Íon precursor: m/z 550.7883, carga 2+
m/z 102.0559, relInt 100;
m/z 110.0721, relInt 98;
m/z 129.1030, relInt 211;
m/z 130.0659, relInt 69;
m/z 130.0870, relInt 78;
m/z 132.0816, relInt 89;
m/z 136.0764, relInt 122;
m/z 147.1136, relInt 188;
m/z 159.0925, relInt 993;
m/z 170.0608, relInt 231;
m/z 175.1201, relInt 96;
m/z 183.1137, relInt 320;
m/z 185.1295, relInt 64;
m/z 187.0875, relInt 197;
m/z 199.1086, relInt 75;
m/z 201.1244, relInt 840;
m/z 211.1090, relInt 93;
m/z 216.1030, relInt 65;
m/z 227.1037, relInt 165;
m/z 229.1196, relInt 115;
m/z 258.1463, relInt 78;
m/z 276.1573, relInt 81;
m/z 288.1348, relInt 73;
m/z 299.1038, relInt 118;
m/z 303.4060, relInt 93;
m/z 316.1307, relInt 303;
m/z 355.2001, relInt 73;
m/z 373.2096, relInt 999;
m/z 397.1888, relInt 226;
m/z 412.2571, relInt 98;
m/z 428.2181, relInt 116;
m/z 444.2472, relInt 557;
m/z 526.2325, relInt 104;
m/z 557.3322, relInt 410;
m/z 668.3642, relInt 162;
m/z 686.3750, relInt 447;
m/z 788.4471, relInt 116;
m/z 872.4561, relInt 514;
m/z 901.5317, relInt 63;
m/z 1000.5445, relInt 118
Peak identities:
147.1136  y1
276.1573  y2
373.2096  y3
444.2472  y4
557.3322  y5
686.3750  y6
872.4561  y7
229.1196  b2
129.1030  y1-H2O
130.0870  y1-NH3
258.1463  y2-H2O
355.2001  y3-H2O
668.3642  y6-H2O
428.2181  y7-NH3(2+)
211.1090  b2-H2O
397.1888  b3-H2O
526.2325  b4-H2O
102.0559  a1
201.1244  a2
185.1295  IA internal
199.1086  PE-CO internal
227.1037  PE internal
288.1348  WE-CO internal
316.1307  WE internal
159.0925  W immonium
Possible identities:
1) EVWEIAPEK (high, 99%)
Molecular formula: C51H77N11O16; Precursor mass error: +6.4 ppm; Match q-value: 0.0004; Protein match: Electron transfer flavoprotein-ubiquinone oxidoreductase (Etf-QO, Q7JWF1); Location: 266-274; Stretches of unproven order: E1-V2

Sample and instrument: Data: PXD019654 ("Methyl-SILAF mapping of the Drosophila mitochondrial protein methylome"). Material from Drosophila melanogaster was analysed. Enzyme used for proteolysis: trypsin. The technique used to fragment the peptides was HCD.